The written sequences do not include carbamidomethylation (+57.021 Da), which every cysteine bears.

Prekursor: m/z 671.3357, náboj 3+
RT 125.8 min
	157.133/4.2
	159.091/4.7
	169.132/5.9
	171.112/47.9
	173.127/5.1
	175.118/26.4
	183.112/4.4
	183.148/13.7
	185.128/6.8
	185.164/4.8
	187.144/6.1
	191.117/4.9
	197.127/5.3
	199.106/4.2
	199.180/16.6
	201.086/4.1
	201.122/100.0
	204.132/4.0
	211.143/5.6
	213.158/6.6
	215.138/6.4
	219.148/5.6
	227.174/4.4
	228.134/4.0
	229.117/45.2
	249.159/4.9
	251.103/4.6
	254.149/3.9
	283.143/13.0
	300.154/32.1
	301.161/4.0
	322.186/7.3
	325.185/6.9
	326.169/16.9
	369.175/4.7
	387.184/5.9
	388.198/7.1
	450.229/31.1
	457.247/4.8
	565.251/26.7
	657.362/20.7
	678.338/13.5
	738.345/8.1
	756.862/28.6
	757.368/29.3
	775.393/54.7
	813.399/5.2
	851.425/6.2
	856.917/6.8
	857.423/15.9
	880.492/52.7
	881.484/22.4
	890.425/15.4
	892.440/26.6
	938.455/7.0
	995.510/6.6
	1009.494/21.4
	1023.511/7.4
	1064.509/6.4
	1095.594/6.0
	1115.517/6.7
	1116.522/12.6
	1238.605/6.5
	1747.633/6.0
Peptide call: not identified
Neutral mass: 2010.985 Da

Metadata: Enzymatic digestion was performed using trypsin. The experiment used Q Exactive as its mass spectrometer.